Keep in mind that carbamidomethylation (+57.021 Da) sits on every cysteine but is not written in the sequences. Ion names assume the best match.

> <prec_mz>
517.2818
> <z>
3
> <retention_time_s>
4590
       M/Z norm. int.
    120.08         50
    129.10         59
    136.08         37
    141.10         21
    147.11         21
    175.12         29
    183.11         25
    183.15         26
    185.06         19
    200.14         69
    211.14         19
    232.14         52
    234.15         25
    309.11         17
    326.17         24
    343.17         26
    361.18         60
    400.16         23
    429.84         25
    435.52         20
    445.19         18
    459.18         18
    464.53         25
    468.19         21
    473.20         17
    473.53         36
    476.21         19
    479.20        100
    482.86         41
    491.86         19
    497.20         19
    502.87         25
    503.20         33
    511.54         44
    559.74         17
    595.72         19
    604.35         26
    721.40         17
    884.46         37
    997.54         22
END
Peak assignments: y1-H2O = 129.10; imm Y = 136.08; y1 = 147.11; a2 = 200.14; y2 = 234.15; internal-IDP = 326.17; y10²⁺ = 604.35; y6 = 721.40; y7 = 884.46; y8 = 997.54
Peptide matches:
#1 NIDPLIYKDIMSK: high, 99%
Elemental formula: C70H116N16O21S | Calculated monoisotopic mass: 1548.8222 Da | Precursor mass error: +0.9 ppm | Bond coverage: 6 of 12 | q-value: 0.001

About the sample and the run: Digestion enzyme: trypsin. Acquisition was done on Q Exactive HF.